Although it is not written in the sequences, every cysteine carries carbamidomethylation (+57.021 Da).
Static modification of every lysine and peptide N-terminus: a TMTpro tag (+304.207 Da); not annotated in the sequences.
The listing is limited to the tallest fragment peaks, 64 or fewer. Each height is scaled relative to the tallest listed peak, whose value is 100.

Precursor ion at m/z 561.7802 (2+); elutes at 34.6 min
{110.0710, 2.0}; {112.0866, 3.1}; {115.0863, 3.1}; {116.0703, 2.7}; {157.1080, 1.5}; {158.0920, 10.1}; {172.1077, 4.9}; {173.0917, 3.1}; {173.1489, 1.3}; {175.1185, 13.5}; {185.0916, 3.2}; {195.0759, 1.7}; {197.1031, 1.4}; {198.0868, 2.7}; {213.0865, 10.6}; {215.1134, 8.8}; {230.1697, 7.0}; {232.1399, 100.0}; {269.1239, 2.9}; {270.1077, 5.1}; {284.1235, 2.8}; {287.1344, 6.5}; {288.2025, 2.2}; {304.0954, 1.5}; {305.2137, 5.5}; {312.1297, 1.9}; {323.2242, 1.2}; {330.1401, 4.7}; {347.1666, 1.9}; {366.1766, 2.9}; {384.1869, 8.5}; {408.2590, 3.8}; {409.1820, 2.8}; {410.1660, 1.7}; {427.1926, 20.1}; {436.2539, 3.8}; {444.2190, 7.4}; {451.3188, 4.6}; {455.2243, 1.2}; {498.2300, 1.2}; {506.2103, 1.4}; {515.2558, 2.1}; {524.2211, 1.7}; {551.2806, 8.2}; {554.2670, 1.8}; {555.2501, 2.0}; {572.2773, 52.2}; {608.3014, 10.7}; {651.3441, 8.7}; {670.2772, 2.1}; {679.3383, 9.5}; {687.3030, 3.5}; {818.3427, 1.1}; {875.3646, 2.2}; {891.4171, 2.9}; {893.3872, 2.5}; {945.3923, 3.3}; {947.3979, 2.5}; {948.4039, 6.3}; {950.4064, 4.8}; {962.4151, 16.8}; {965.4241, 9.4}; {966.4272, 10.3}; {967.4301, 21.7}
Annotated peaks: 112.0866 = imm R-NH3, 157.1080 = y1-H2O, 158.0920 = y1-NH3, 175.1185 = y1, 185.0916 = internal-PD-CO, 213.0865 = internal-PD, 215.1134 = y2-NH3, 232.1399 = y2, 270.1077 = internal-PDG, 284.1235 = internal-APD, 305.2137 = intact tag, 330.1401 = y3-NH3, 347.1666 = y3, 408.2590 = a1, 427.1926 = y4-NH3, 436.2539 = b1, 444.2190 = y4, 498.2300 = y5-NH3, 515.2558 = y5, 551.2806 = b2, 554.2670 = y6-H2O, 555.2501 = y6-NH3, 572.2773 = y6, 608.3014 = b3, 651.3441 = a4, 670.2772 = y7-NH3, 679.3383 = b4, 687.3030 = y7, 891.4171 = b6
ID: MDGAPDGR [99%]
Elemental formula: C39[13C]7H76N12[15N]2O16S; Theoretical neutral mass: 1121.5460 Da; Precursor error: -0.1 ppm; Matched intensity: 67%; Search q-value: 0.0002; Species: Mus musculus; Observed mass: 1121.546 Da; Residues the ladder does not order: none

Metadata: The sample comes from Mus musculus. Conditions of this sample: material: chondrocytes; extract: total protein (unenriched); fraction: 02. The proteins underwent trypsin digestion. What were the spectra measured on? Orbitrap Fusion Lumos.